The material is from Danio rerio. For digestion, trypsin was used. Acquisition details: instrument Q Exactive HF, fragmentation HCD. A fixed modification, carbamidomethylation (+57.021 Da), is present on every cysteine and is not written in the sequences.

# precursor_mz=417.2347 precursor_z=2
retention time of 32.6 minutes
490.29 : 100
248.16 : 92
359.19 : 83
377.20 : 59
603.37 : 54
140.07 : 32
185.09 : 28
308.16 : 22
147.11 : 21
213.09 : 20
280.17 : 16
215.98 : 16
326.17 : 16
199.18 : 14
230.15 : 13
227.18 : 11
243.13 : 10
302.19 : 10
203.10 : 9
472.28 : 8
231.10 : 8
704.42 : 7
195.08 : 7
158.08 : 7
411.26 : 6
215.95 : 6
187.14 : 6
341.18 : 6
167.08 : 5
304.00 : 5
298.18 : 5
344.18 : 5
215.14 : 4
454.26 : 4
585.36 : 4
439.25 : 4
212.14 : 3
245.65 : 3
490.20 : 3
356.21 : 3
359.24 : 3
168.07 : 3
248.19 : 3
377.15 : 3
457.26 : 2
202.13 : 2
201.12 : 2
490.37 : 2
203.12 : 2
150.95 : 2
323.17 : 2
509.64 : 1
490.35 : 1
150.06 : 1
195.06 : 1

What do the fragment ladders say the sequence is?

Charge 2+ and m/z 417.2347 put the neutral mass of the precursor at 832.455 Da.

y ladder from the C-terminus, baseline water + proton = 19.018:
y1 147.11: +128.09 = K
y2 248.16: +101.05 = T
y3 377.20: +129.04 = E
y4 490.29: +113.09 = L/I
y5 603.37: +113.08 = L/I
y6 704.42: +101.05 = T
What remains between the final y ion and the whole peptide (MH+)? 129.04 = E

b ions: N-terminus first, starting mass one proton (1.007):
b2 231.10: +230.09 = tentatively E + T, or M + V, order unknown
b3 344.18: +113.08 = L/I
b4 457.26: +113.08 = L/I
From the final b ion to the whole peptide (MH+ minus water): 358.19 = a gap (residues unknown)

Record: peptide ETLLETK, matched; mass 832.454 Da, calculated. The masses do not tell L from I, so that choice is not read from the ladders.

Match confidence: high, 99%
Fragment annotation: 147.11 y1; 187.14 internal-TL-CO; 199.18 internal-LL-CO; 203.10 a2; 213.09 b2-H2O; 215.14 internal-TL; 227.18 internal-LL; 230.15 y2-H2O; 231.10 b2; 243.13 internal-LE; 245.65 y4^2; 248.16 y2; 302.19 y5^2; 326.17 b3-H2O; 344.18 b3; 356.21 internal-LLE; 359.19 y3-H2O; 377.20 y3; 439.25 b4-H2O; 457.26 b4; 472.28 y4-H2O; 490.29 y4; 585.36 y5-H2O; 603.37 y5; 704.42 y6